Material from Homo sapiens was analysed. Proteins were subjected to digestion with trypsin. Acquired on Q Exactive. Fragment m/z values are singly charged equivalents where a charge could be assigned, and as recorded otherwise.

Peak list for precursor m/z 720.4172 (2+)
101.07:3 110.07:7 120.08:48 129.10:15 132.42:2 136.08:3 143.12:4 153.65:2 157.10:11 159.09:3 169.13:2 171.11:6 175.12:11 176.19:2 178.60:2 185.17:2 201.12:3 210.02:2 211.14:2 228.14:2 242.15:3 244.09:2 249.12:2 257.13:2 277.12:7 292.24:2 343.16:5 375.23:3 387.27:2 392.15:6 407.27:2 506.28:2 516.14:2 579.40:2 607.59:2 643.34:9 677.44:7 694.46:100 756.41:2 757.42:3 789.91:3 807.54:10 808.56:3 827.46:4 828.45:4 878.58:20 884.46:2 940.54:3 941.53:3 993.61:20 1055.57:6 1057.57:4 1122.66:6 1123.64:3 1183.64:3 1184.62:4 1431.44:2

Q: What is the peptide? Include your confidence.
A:
- GLFEDALPPIVLR, 0.99

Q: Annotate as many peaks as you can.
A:
- 694.46: y6+
- 120.08: Imm-F
- 878.58: y8+
- 993.61: y9+
- 175.12: y1+
- 807.54: y7+
- 277.12: int FE
- 677.44: y6-NH3+
- 1122.66: y10+
- 171.11: b2+
- 392.15: int FED
- 143.12: a2+
- 211.14: int LP
- 249.12: int FE-CO
- 387.27: y3+

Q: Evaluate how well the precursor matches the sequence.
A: Theoretical m/z 720.4165; mass error +1.0 ppm.

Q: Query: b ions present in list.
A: b2.